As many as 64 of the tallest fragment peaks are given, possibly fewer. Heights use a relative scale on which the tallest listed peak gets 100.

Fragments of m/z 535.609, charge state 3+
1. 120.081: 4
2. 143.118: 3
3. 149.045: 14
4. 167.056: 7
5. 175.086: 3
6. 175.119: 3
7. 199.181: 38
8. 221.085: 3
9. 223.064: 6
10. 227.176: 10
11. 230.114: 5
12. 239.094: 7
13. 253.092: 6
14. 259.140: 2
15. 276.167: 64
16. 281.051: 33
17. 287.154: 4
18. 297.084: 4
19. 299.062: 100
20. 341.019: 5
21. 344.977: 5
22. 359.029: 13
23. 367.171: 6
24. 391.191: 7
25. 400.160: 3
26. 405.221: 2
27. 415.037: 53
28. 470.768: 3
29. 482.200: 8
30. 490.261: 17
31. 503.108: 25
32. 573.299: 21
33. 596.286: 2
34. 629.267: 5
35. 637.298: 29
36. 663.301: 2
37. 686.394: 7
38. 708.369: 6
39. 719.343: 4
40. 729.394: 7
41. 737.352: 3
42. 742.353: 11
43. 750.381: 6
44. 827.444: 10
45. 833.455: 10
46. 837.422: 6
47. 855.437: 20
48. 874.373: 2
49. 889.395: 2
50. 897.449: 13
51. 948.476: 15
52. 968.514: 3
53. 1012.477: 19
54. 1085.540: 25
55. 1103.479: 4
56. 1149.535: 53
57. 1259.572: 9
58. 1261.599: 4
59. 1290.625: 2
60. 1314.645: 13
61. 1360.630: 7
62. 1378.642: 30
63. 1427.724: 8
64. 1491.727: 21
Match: LLTQHDFIM[Oxidation]VDTR (almost certain)
PTMs: oxidation on M9; Monoisotopic mass: 1603.8028 Da
Matched peaks:
1. 120.081: 4 = immonium F
2. 143.118: 3 = ?
3. 149.045: 14 = ?
4. 167.056: 7 = ?
5. 175.086: 3 = ?
6. 175.119: 3 = y1
7. 199.181: 38 = a2
8. 221.085: 3 = ?
9. 223.064: 6 = ?
10. 227.176: 10 = b2
11. 230.114: 5 = int(TQ)
12. 239.094: 7 = ?
13. 253.092: 6 = int(HD)
14. 259.140: 2 = y2-NH3
15. 276.167: 64 = y2
16. 281.051: 33 = ?
17. 287.154: 4 = ?
18. 297.084: 4 = ?
19. 299.062: 100 = ?
20. 341.019: 5 = ?
21. 344.977: 5 = ?
22. 359.029: 13 = ?
23. 367.171: 6 = int(TQH)
24. 391.191: 7 = y3
25. 400.160: 3 = int(HDF)
26. 405.221: 2 = ?
27. 415.037: 53 = ?
28. 470.768: 3 = ?
29. 482.200: 8 = int(TQHD)
30. 490.261: 17 = y4
31. 503.108: 25 = ?
32. 573.299: 21 = y5-CH4SO
33. 596.286: 2 = ?
34. 629.267: 5 = ?
35. 637.298: 29 = y5
36. 663.301: 2 = ?
37. 686.394: 7 = ?
38. 708.369: 6 = b6
39. 719.343: 4 = ?
40. 729.394: 7 = ?
41. 737.352: 3 = ?
42. 742.353: 11 = ?
43. 750.381: 6 = y6
44. 827.444: 10 = a7
45. 833.455: 10 = y7-CH4SO
46. 837.422: 6 = b7-H2O
47. 855.437: 20 = b7
48. 874.373: 2 = ?
49. 889.395: 2 = ?
50. 897.449: 13 = y7
51. 948.476: 15 = y8-CH4SO
52. 968.514: 3 = b8
53. 1012.477: 19 = y8
54. 1085.540: 25 = y9-CH4SO
55. 1103.479: 4 = ?
56. 1149.535: 53 = y9
57. 1259.572: 9 = ?
58. 1261.599: 4 = ?
59. 1290.625: 2 = ?
60. 1314.645: 13 = y11-CH4SO
61. 1360.630: 7 = y11-H2O
62. 1378.642: 30 = y11
63. 1427.724: 8 = y12-CH4SO
64. 1491.727: 21 = y12

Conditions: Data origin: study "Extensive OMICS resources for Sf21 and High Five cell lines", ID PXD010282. Organisms in this study: Spodoptera frugiperda and Trichoplusia ni. Recorded for this sample: strain: High Five; material: cells; extract: tryptic peptides, high pH reversed-phase prefractionated; method: MaxQuant Andromeda peak list, HCD FTMS. Proteins were digested with trypsin. Note that fragments of known charge are reported as if singly charged.